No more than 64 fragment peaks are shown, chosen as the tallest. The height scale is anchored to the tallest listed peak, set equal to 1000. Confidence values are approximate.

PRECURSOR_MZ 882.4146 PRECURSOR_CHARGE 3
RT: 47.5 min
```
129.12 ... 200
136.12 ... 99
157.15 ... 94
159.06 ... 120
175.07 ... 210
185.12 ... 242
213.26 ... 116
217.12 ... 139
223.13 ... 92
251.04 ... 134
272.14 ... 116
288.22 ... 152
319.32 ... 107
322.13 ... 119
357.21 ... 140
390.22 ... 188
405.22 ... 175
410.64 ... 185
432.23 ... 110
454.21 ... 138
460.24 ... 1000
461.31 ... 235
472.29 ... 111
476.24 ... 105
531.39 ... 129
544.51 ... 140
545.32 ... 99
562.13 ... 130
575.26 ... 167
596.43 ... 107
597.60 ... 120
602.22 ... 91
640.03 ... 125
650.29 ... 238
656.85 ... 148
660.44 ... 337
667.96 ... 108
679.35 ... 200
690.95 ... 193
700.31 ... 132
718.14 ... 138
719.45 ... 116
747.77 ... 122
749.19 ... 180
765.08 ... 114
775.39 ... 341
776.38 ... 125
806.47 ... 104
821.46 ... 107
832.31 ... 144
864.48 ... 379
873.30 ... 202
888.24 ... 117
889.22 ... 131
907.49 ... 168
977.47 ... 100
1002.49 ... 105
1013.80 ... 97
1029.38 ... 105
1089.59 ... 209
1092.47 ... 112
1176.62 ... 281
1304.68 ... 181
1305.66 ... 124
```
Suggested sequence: RM[Oxidation]QAM[Oxidation]VASTDAFGASSNIDTVPTSR, probability 99%
Modifications: oxidation on M2 and oxidation on M5; Source protein: EthD domain-containing protein (MSMEI_3487, I7FEQ8); Residues: 204-228; Species: Mycolicibacterium smegmatis; Neutral mass: 2644.222 Da; Order taken from the database: R1-Q3, A4-M5, V6-A7, T9-F12, N17-I18, T20-V21, P22-S24
Interpreted peaks: 129.12: a1, 157.15: y1-H2O, 175.07: y1, 410.64: b7++, 432.23: b3, 454.21: b8++, 460.24: y4, 461.31: y4 isotope, 650.29: b5, 660.44: y6, 690.95: b13-H2O++, 700.31: b13++, 775.39: y7, 776.38: y7 isotope, 907.49: b8, 1002.49: y9, 1089.59: y10, 1176.62: y11, 1304.68: y13, 1305.66: y13 isotope

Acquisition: The analysed material came from Mycolicibacterium smegmatis. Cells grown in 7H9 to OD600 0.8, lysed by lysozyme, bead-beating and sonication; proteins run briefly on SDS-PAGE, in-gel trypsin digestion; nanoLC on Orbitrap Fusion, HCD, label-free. Experimental condition: material: whole cells; medium: Middlebrook 7H9; time: mid-exponential phase (OD600 0.8); genotype: nagA deletion mutant. Digestion was done with trypsin. The data come from Orbitrap Fusion. The fragment scans are low resolution (about ±0.5 m/z).